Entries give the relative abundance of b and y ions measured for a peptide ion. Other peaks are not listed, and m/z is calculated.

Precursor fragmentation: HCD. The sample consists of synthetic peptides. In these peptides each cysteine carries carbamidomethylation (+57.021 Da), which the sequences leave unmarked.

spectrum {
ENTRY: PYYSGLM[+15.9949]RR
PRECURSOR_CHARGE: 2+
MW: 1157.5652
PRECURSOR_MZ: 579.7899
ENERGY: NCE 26
Mass|Abundance|ion
175.119|100.0|y1+
261.123|98.0|b2+
368.200|12.0|y6++
424.187|38.0|b3+
449.732|14.0|y7++
478.255|9.0|y3+
511.219|13.0|b4+
531.263|35.0|y8++
648.361|12.0|y5+
898.456|36.0|y7+
984.461|55.0|b8+
}

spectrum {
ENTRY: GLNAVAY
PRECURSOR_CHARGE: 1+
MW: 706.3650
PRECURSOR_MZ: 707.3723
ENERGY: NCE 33
Mass|Abundance|ion
171.113|15.0|b2+
182.081|5.0|y1+
253.118|8.0|y2+
285.156|79.0|b3+
356.193|100.0|b4+
423.224|1.0|y4+
455.261|21.0|b5+
526.298|8.0|b6+
}

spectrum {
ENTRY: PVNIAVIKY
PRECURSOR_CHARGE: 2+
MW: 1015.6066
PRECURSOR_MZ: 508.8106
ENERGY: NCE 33
Mass|Abundance|ion
182.081|86.0|y1+
197.128|57.0|b2+
310.176|89.0|y2+
311.171|100.0|b3+
423.260|36.0|y3+
424.255|46.0|b4+
495.293|69.0|b5+
522.329|9.0|y4+
593.366|35.0|y5+
594.361|70.0|b6+
706.450|7.0|y6+
707.445|13.0|b7+
820.493|64.0|y7+
919.561|21.0|y8+
}

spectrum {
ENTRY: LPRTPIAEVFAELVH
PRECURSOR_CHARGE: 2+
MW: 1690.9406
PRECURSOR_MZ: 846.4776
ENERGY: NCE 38
Mass|Abundance|ion
156.077|100.0|y1+
211.144|1.0|b2+
255.145|19.0|y2+
367.245|3.0|b3+
368.229|3.0|y3+
439.758|11.0|b8++
468.293|2.0|b4+
489.293|10.0|b9++
497.272|2.0|y4+
562.827|5.0|b10++
565.346|1.0|b5+
568.309|1.0|y5+
598.345|2.0|b11++
678.430|3.0|b6+
749.467|4.0|b7+
878.509|24.0|b8+
977.578|17.0|b9+
1124.646|5.0|b10+
1195.683|4.0|b11+
1324.726|26.0|b12+
1325.710|12.0|y12+
1437.810|9.0|b13+
1536.878|5.0|b14+
}

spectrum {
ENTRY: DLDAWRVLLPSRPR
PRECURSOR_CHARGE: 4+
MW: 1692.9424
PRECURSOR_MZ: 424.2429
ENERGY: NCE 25
Mass|Abundance|ion
229.118|3.0|b2+
306.682|2.0|y5++
427.263|4.0|y10+++
450.942|15.0|y11+++
489.284|100.0|y12+++
526.979|4.0|y13+++
612.358|1.0|y5+
}

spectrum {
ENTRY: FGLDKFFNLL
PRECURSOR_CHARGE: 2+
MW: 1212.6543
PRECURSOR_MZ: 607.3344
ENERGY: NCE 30
Mass|Abundance|ion
132.102|44.0|y1+
205.097|59.0|b2+
245.186|55.0|y2+
318.181|13.0|b3+
359.229|4.0|y3+
428.224|3.0|b7++
433.208|24.0|b4+
448.747|2.0|y7++
485.245|31.0|b8++
505.289|4.0|y8++
506.297|2.0|y4+
541.787|13.0|b9++
561.303|17.0|b5+
653.366|1.0|y5+
708.372|21.0|b6+
781.461|8.0|y6+
855.440|24.0|b7+
896.488|20.0|y7+
969.483|100.0|b8+
1009.572|11.0|y8+
1066.593|19.0|y9+
1082.567|21.0|b9+
}

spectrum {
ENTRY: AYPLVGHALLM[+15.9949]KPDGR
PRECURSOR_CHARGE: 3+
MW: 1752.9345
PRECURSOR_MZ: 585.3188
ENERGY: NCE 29
Mass|Abundance|ion
175.119|1.4|y1+
232.140|22.9|y2+
235.108|12.9|b2+
332.160|2.9|b3+
360.179|1.4|y6++
416.721|1.4|y7++
444.220|15.7|y4+
508.781|2.9|y9++
572.315|5.7|y5+
577.311|8.6|y10++
605.822|31.4|y11++
655.356|58.5|y12++
655.868|27.1|b12++
711.898|24.3|y13++
719.350|4.3|y6+
760.424|100.0|y14++
832.435|5.7|y7+
945.519|5.7|y8+
1016.556|5.7|y9+
1210.636|2.9|y11+
}